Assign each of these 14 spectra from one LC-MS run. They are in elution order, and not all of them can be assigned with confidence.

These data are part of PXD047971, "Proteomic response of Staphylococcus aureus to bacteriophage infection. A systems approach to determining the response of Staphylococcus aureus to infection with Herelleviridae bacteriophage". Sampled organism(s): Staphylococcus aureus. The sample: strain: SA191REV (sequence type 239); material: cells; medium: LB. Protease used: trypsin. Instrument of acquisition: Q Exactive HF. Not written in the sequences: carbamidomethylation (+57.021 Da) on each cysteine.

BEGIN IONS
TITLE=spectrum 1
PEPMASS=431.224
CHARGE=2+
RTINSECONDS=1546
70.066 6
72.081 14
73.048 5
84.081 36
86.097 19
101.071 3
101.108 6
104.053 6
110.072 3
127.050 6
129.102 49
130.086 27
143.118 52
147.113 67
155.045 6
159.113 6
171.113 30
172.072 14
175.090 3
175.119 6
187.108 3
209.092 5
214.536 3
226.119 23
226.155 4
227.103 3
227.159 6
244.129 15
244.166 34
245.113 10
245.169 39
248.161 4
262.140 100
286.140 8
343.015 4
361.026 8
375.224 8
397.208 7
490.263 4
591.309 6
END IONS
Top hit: GNVTNQTK
Confidence: 90%
Chemical formula: C34H60N12O14; Order taken from the database: G1-N2, N5-Q6
Ion assignments: immonium V 72.081 | immonium K-NH3 84.081 | immonium Q 101.071 | immonium K 101.108 | y1-H2O 129.102 | y1-NH3 130.086 | y1 147.113 | b2-NH3 155.045 | b2 172.072 | y2 248.161 | y4 490.263 | y5 591.309

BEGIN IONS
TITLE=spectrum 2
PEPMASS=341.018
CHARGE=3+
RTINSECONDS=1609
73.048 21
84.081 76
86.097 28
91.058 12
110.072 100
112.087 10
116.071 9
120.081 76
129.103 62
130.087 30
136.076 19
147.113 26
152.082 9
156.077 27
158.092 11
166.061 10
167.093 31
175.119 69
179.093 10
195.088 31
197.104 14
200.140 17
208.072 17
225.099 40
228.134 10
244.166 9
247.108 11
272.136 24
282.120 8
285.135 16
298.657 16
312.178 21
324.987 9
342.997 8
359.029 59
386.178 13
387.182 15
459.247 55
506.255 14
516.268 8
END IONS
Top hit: none found

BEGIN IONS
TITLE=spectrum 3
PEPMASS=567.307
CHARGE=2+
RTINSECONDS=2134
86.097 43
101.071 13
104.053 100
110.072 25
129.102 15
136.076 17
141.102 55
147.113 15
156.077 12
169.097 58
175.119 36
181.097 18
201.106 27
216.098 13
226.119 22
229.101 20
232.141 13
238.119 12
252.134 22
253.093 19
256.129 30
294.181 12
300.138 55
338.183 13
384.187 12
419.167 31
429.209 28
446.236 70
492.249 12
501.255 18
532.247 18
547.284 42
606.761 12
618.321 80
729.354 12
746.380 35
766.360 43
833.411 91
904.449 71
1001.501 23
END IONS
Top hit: no confident match
Some peaks fit a peptide that may have been co-isolated: MPASQATPSSR, 2+, precursor 566.77. Ions: y1 175.119 | b2 229.101 | b3 300.138 | y4 446.236 | y5 547.284 | y6 618.321 | y7 746.380 | y8 833.411 | y9 904.449 | y10 1001.501

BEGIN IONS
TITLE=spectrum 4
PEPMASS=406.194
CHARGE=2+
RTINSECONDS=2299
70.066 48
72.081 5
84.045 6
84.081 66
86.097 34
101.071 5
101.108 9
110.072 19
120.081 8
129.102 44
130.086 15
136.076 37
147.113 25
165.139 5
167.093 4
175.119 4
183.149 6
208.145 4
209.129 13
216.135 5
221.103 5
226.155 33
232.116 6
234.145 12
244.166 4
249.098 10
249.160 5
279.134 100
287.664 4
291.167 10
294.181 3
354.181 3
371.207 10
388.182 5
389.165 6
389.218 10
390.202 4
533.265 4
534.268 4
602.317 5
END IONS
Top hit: no confident match

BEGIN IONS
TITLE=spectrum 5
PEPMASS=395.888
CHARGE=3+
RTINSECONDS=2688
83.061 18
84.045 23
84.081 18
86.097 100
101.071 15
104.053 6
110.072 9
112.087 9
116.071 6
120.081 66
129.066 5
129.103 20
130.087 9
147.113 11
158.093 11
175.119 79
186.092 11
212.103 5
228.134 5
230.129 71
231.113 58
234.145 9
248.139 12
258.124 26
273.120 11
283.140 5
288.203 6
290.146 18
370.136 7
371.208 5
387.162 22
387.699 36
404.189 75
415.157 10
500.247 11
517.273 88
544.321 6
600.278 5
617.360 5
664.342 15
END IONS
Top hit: no reliable match

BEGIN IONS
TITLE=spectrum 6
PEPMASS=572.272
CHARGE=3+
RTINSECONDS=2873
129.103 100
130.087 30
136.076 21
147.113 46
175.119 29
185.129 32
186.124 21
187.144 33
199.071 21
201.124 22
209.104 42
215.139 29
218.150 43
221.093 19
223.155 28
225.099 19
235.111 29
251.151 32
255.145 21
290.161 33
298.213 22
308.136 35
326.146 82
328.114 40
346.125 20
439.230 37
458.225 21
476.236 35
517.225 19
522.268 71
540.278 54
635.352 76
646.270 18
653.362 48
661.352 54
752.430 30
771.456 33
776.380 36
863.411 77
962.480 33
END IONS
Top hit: no peptide assigned
Some peaks fit a peptide that may have been co-isolated: TSHITIVVSDGKEEAK, 3+, precursor 571.97. Ions: y1 147.113 | y2 218.150 | b3 326.146 | b4 439.230 | y4 476.236 | b5 540.278 | b6 653.362 | y6 661.352 | b7 752.430 | y7 776.380 | y8 863.411 | y9 962.480

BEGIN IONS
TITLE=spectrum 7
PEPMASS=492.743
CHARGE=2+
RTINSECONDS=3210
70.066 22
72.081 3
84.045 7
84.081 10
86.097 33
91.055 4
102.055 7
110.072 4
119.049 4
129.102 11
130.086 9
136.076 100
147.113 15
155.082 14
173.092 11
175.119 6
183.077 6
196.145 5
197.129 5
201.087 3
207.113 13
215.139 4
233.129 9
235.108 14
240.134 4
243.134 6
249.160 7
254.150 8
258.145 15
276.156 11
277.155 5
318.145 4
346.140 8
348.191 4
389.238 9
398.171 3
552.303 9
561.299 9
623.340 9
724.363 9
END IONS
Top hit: YPYGDTLR
Confidence: 60%
Ion assignments: immonium P 70.066 | immonium L/I 86.097 | immonium Y 136.076 | y1 175.119 | int(TL-H2O) 197.129 | int(TL) 215.139 | a2 233.129 | int(PYG) 318.145 | y5 561.299 | y6 724.363

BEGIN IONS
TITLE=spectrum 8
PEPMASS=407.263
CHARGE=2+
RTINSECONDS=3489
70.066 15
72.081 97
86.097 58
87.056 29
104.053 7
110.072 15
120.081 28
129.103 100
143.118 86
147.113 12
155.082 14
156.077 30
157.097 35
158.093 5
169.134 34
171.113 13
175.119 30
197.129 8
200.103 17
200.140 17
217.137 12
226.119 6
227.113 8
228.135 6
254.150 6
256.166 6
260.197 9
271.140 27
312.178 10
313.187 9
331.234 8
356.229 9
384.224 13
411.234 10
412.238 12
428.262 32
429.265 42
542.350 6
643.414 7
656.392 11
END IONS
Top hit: no confident match

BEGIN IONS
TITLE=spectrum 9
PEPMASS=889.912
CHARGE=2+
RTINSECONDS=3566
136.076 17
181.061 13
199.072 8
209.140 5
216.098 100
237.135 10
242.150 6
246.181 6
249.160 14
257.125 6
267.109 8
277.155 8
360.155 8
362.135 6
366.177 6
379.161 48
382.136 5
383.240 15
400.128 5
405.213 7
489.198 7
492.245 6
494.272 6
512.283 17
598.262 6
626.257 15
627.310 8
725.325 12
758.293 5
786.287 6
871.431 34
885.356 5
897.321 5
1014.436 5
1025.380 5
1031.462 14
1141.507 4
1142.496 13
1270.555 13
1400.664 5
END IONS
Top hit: none found

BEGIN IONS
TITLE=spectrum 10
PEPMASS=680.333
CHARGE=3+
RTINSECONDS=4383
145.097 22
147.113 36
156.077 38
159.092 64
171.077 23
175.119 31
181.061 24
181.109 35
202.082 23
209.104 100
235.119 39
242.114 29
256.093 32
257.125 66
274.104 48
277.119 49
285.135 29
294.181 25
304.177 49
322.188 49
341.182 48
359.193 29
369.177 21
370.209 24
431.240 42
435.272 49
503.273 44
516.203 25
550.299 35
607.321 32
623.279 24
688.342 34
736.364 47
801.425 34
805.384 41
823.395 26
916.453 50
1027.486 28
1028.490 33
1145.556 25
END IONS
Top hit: unidentified

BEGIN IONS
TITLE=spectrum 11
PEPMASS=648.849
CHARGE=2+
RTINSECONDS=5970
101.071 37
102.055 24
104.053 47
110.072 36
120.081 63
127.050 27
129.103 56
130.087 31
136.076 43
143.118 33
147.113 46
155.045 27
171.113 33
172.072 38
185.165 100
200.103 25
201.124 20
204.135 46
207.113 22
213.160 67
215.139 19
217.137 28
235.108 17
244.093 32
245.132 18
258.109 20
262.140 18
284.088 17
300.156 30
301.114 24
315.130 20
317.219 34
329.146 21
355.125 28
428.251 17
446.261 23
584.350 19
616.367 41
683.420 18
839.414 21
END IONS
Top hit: not identified

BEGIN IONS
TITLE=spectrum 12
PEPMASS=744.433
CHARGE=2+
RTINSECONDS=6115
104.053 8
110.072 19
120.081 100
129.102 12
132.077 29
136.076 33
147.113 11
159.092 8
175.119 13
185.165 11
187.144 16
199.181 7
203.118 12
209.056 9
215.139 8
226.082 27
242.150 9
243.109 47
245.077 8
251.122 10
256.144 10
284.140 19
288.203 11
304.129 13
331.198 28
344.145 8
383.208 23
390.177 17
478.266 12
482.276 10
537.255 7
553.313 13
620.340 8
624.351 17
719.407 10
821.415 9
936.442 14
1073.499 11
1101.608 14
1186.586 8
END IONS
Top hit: no peptide assigned

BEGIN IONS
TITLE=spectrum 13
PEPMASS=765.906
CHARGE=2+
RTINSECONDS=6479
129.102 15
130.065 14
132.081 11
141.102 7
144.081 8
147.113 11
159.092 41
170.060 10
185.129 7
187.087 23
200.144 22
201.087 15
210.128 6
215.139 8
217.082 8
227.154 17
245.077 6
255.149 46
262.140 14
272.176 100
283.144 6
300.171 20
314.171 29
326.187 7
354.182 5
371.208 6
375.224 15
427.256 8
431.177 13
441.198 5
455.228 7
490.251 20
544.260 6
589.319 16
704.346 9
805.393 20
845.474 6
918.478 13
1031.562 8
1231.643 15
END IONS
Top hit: NGKAEMVNLNVVDK
Confidence: 65%
Ion assignments: y1-H2O 129.102 | y1 147.113 | y2 262.140 | a3 272.176 | b3-NH3 283.144 | b3 300.171 | int(VVD) 314.171 | b4-NH3 354.182 | b4 371.208 | y9 1031.562 | y11 1231.643

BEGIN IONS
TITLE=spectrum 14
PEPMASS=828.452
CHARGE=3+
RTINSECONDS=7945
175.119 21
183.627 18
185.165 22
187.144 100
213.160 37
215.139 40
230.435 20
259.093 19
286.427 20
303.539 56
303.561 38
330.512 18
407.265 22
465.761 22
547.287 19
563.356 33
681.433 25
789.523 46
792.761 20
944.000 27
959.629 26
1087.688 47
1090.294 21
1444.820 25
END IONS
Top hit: no peptide assigned